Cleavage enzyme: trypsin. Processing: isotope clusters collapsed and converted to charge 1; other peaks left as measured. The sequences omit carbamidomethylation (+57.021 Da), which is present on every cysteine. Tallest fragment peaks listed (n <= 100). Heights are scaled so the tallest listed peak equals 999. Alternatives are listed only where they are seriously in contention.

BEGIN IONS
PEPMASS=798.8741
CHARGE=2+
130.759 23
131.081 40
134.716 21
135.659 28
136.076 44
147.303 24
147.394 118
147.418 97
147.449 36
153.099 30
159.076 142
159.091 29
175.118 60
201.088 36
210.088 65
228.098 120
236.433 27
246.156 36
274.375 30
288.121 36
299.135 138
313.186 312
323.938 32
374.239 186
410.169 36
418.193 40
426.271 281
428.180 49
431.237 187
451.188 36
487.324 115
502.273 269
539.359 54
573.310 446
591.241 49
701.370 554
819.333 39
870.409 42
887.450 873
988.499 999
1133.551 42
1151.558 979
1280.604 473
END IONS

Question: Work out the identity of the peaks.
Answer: 175.118 y1, 246.156 y2, 431.237 y5, 502.273 y6, 573.310 y7, 701.370 y8, 887.450 y9, 988.499 y10, 1151.558 y11, 1280.604 y12, 159.076 b2, 1133.551 y11-H2O, 228.098 b3-H2O, 299.135 b4-H2O, 428.180 b5-H2O, 591.241 b6-H2O, 131.081 a2, 201.088 int. AE, 288.121 int. SAE, 136.076 imm Y, 159.091 imm W

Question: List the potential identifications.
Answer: GTSAEYTWQAAGGAAR (high, 99%)

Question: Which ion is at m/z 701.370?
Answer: Ion: y8. m/z: 701.370. Corresponds to the last 8 residues (QAAGGAAR), charge 1+.

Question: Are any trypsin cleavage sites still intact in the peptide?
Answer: Missed cleavages: none.

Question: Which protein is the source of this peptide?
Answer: Caspase Dronc (LOC113504482, A0A2H4WW93, Trichoplusia ni), residues 311 to 326.